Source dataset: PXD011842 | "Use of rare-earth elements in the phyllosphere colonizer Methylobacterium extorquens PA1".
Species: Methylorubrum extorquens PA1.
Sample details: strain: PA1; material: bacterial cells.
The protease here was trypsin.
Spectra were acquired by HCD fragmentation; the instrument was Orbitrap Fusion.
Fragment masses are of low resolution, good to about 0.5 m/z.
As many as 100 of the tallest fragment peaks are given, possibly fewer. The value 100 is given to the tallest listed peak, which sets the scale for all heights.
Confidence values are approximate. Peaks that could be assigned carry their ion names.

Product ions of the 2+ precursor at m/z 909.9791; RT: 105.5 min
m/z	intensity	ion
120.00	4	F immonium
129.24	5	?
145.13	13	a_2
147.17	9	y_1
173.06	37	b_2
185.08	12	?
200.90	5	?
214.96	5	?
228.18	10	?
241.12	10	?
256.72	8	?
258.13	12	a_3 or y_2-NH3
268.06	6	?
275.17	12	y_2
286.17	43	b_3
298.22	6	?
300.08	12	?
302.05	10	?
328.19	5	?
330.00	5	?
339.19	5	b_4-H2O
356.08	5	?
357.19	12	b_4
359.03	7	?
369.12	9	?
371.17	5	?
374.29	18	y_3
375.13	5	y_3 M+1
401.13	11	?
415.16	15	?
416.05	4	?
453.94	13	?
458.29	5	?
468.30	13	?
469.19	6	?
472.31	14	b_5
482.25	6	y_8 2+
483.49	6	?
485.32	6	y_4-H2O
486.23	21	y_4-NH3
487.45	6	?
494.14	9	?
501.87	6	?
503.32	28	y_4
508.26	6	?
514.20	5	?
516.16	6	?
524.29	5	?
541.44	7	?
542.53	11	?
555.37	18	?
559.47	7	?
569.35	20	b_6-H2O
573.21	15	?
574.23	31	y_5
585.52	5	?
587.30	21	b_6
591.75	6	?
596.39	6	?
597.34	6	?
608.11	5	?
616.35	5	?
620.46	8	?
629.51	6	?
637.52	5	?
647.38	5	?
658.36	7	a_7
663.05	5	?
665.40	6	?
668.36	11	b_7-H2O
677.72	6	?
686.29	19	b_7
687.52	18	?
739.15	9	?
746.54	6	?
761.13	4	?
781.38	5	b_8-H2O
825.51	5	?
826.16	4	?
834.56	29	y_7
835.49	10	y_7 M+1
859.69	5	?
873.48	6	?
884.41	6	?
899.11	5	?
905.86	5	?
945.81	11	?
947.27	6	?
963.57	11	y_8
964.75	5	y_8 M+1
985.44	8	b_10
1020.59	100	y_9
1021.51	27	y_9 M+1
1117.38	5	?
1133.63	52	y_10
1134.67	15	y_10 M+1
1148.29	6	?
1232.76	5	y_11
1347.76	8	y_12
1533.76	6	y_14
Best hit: TALADDVLGEFIAEVQK
Est. probability: 99%
Backbone bonds with an ion: 14 of 16 | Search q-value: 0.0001 | Observed mass: 1817.944 Da | Order not shown by the fragments: T1-A2, F11-I12